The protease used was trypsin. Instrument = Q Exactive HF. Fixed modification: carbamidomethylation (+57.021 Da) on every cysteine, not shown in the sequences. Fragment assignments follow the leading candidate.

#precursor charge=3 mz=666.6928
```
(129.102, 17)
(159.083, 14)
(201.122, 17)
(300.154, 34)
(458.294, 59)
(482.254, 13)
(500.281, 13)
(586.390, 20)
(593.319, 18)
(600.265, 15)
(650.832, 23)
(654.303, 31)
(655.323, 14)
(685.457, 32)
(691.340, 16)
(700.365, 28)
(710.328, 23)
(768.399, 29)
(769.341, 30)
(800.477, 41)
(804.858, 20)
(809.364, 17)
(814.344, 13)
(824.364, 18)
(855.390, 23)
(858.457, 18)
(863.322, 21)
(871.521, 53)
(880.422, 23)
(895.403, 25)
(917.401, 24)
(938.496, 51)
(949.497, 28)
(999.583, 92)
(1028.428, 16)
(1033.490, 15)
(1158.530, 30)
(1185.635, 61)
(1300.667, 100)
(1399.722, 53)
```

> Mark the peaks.
y4	458.294
y5 +K	586.390
y6 +V	685.457
y7 +D	800.477
y8 +A	871.521
y10 +GA	999.583
y12 +GE	1185.635
y12++	593.319
y13 +D	1300.667
y13++	650.832
y14 +V	1399.722
y14++	700.365
b3 +ADL	300.154
b5 +VT	500.281
y1-H2O	129.102
b5-H2O	482.254
int VT	201.122

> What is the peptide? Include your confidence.
ADLVTVVDGEGAADVKPITK (prob. 0.99)